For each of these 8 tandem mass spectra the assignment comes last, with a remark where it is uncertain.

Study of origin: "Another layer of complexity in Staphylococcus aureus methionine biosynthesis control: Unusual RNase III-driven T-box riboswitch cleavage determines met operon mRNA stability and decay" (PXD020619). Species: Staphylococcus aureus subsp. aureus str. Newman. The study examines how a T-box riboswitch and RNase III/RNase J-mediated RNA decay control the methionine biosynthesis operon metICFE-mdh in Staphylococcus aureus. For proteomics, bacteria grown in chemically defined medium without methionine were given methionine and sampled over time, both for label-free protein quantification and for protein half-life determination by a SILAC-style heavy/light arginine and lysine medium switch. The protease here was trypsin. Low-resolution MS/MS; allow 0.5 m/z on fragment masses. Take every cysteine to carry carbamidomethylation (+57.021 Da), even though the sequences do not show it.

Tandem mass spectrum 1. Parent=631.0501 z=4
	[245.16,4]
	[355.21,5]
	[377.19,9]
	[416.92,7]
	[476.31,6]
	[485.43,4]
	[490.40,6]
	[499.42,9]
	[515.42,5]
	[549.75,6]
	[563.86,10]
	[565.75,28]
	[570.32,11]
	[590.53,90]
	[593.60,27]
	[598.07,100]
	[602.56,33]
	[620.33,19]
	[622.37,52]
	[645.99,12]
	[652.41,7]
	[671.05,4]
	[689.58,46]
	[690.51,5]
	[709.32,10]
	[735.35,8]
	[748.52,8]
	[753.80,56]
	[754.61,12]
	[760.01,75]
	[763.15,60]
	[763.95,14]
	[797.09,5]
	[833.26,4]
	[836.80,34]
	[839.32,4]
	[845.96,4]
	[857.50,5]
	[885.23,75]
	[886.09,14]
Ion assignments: 485.43 is y3 +YFR, 857.50 is y6 +PQF, 645.99 is y9^2 +NYR, 689.58 is y10^2 +S, 763.15 is y11^2 +F, 836.80 is y12^2 +F, 885.23 is y13^2 +P, 590.53 is y13^3, 760.01 is y18^3, 245.16 is b2 +DE, 515.42 is b5 +GGR, 652.41 is b6 +H, 377.19 is b7^2 +T, 499.42 is b9^2 +PF, 563.86 is b10-H2O^2
Rank 1: DEGGRHTPFFSNYRPQFYFR
Est. probability: 99%
Cleavages seen: 10 of 19
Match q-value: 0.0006
Residues whose order the peaks leave open: D1-E2, G3-R5, N12-R14, P15-F17, Y18-R20

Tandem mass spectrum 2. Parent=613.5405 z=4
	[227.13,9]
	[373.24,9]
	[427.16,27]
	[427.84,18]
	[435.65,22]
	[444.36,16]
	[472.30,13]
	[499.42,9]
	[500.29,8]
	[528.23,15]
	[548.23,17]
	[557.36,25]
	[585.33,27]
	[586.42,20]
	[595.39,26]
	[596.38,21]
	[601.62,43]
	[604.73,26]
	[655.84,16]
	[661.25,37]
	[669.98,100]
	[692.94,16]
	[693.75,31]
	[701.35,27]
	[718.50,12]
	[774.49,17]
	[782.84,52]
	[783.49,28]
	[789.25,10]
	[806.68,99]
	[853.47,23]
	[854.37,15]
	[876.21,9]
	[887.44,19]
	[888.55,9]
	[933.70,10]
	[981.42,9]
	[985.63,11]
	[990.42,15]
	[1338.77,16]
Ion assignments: 373.24 is y3 +EPK, 472.30 is y4 +V, 701.35 is y6 +DN, 887.44 is y7 +W, 444.36 is y7^2, 557.36 is y9^2 +PE, 1338.77 is b10, 669.98 is b10^2, 718.50 is b11^2 +P, 782.84 is b12^2 +E, 876.21 is b13^2 +W, 933.70 is b14^2 +D, 990.42 is b15^2 +N, 227.13 is y2-NH3, 981.42 is b15-H2O^2, 661.25 is b10-H2O^2 or b10-NH3^2, 888.55 is y7 isotope
Rank 1: WFNTNYHYIVPEWDNVEPK
Est. probability: 90%
Cleavages seen: 7 of 18
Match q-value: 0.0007
Residues whose order the peaks leave open: W1-V10, E17-K19

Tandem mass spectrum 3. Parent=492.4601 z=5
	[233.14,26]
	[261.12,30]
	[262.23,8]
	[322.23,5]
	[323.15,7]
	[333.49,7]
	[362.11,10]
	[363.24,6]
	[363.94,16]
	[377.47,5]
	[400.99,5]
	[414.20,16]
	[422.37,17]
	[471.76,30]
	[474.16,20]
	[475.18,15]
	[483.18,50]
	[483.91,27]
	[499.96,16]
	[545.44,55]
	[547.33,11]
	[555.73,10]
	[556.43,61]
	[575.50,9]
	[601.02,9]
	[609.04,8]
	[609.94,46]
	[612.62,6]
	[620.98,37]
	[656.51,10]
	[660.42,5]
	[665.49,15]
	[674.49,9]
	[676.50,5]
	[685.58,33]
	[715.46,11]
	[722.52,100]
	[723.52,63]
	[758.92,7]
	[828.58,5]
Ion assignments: 422.37 is y7^2, 471.76 is y8^2 +V, 545.44 is y9^2 +F, 609.94 is y10^2 +E, 674.49 is y11^2 +E, 499.96 is b9^2, 556.43 is b10^2 +L, 620.98 is b11^2 +E, 685.58 is b12^2 +E, 758.92 is b13^2 +F, 665.49 is y11-H2O^2, 547.33 is b10-H2O^2, 676.50 is b12-H2O^2
Rank 1: GKNIHPTYSLEEFVNSLEKPR
Est. probability: 90%
Cleavages seen: 6 of 20
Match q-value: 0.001
Residues whose order the peaks leave open: G1-S9, N15-R21

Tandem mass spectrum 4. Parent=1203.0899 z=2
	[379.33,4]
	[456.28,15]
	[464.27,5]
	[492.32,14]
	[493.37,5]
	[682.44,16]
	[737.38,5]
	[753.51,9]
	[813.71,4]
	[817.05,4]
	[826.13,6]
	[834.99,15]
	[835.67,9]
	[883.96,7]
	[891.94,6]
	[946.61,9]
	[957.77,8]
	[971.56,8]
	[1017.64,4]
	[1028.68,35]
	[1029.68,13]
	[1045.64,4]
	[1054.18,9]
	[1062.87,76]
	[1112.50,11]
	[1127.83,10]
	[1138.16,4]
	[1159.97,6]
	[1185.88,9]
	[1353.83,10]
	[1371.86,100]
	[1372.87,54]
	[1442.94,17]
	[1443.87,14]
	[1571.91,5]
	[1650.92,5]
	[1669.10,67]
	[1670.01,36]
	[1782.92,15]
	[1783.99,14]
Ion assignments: 682.44 is y6, 813.71 is y7 +M, 971.56 is y9 +TG, 1028.68 is y10 +G, 1127.83 is y11 +V, 1371.86 is y13 +PF, 1442.94 is y14 +A, 1571.91 is y15 +E, 1669.10 is y16 +P, 834.99 is y16^2, 1782.92 is y17 +N, 891.94 is y17^2, 957.77 is y18^2 +M, 1062.87 is y20^2 +PL, 1112.50 is y21^2 +V, 379.33 is b4, 492.32 is b5 +L, 737.38 is b7 +MN, 1353.83 is y13-H2O, 1650.92 is y16-H2O, 826.13 is y16-H2O^2, 946.61 is b9-NH3, 1017.64 is b10-NH3, 464.27 is a5, 493.37 is b5 isotope, 1029.68 is y10 isotope, 1372.87 is y13 isotope, 1443.87 is y14 isotope, 1670.01 is y16 isotope, 1783.99 is y17 isotope
Rank 1: [-17.0265]-QAVPLMNPEAPFVGTGMEHVAAR
Est. probability: 99%
Cleavages seen: 14 of 22
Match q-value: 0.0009
Residues whose order the peaks leave open: Q1-A2, P11-F12, T15-G16, E18-R23

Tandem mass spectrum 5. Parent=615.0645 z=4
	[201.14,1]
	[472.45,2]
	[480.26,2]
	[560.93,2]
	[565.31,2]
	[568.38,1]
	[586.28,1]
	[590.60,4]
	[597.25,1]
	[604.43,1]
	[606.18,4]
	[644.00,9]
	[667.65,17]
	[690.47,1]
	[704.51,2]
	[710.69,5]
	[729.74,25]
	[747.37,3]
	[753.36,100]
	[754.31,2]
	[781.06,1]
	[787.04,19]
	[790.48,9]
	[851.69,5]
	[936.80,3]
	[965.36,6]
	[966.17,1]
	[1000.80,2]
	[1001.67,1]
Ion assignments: 851.69 is y15^2, 936.80 is y17^2 +GI, 965.36 is y18^2 +G, 644.00 is y18^3, 1000.80 is y19^2 +A, 667.65 is y19^3, 710.69 is y20^3 +E, 729.74 is y21^3 +G, 753.36 is y22^3 +A, 787.04 is y23^3 +T, 201.14 is b2 +VT
Rank 1: VTAGEAGGITQHIGAYQIENDGKK
Est. probability: 90%
Cleavages seen: 8 of 23
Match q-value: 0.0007
Residues whose order the peaks leave open: G8-I9, T10-K24

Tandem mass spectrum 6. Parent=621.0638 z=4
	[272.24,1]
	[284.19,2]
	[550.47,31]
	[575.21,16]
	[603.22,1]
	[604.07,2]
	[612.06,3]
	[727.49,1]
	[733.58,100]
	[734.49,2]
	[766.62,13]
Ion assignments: 733.58 is y21^3, 766.62 is y22^3 +V, 284.19 is b3 +ALV
Rank 1: ALVPSGASTGEHEAVELRDGDKSR
Est. probability: 60%

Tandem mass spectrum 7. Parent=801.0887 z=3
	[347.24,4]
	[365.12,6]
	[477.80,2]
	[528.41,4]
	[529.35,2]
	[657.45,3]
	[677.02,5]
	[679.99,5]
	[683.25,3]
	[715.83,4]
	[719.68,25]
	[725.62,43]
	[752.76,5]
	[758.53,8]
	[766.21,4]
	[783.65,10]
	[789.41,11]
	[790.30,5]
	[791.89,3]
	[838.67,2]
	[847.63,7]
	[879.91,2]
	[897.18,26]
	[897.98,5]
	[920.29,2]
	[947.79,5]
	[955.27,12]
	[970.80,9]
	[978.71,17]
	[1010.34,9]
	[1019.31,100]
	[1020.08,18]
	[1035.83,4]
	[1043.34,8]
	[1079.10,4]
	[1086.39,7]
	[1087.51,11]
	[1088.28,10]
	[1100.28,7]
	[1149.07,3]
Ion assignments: 528.41 is y4, 657.45 is y5 +E, 838.67 is y14^2, 920.29 is y15^2 +Y, 970.80 is y16^2 +T, 1019.31 is y17^2 +P, 1087.51 is y18^2 +H, 725.62 is y18^3, 365.12 is b3 +NIH, 715.83 is b12^2, 347.24 is b3-H2O, 1010.34 is y17-H2O^2 or y17-NH3^2
Rank 1: NIHPTYSLEEFVNSLEKPRK
Est. probability: 90%
Cleavages seen: 8 of 19
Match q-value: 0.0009
Residues whose order the peaks leave open: N1-I2, S7-V12, N13-L15, K17-K20

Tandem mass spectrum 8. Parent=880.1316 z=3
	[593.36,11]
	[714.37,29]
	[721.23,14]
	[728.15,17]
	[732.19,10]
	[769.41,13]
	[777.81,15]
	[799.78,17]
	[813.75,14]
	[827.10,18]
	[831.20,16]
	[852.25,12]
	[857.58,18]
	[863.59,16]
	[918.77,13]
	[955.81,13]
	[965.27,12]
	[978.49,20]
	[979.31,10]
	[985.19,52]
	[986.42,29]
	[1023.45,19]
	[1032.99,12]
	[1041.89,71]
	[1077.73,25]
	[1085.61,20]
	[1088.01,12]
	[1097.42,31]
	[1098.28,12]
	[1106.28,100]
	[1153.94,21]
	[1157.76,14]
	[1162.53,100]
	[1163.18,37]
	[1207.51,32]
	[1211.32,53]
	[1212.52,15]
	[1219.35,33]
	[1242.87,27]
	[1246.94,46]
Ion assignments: no ion series assigned
Rank 1: no peptide assigned